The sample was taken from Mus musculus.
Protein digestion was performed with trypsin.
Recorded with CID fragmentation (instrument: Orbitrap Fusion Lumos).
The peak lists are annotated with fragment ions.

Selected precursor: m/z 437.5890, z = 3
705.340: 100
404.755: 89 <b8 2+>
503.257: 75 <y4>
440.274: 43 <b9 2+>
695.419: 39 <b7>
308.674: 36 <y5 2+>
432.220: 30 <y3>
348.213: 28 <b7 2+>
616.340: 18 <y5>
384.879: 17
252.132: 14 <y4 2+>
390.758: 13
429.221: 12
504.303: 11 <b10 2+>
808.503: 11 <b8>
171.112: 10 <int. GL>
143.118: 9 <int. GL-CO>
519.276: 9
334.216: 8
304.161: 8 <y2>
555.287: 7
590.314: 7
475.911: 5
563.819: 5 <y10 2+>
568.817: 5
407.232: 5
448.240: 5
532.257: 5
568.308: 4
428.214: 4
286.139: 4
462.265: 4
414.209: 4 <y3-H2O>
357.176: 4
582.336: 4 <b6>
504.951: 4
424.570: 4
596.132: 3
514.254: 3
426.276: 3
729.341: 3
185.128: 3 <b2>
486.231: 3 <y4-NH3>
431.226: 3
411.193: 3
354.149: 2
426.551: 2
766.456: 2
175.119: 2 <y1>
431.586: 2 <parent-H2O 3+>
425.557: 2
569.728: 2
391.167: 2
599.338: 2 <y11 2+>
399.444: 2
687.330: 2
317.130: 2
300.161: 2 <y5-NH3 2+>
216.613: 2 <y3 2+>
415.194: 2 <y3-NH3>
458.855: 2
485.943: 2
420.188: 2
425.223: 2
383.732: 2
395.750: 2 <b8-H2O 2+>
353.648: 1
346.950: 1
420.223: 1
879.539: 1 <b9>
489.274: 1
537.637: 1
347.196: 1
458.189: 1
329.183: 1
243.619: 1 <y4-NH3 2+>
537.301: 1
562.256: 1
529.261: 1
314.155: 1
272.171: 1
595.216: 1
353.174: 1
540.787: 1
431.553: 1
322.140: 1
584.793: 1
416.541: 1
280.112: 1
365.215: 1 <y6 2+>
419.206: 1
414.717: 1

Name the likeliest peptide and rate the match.
LARPSGLLAQER [99%]

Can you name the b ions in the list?
b2, b6, b7, b8, b9 and b10.

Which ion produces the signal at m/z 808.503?
m/z: 808.503 | Ion: b8 | Description: the first 8 residues (LARPSGLL), charge 1+

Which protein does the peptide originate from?
Thyroid hormone receptor-associated protein 3 (Thrap3, Q569Z6), residues 577 to 588.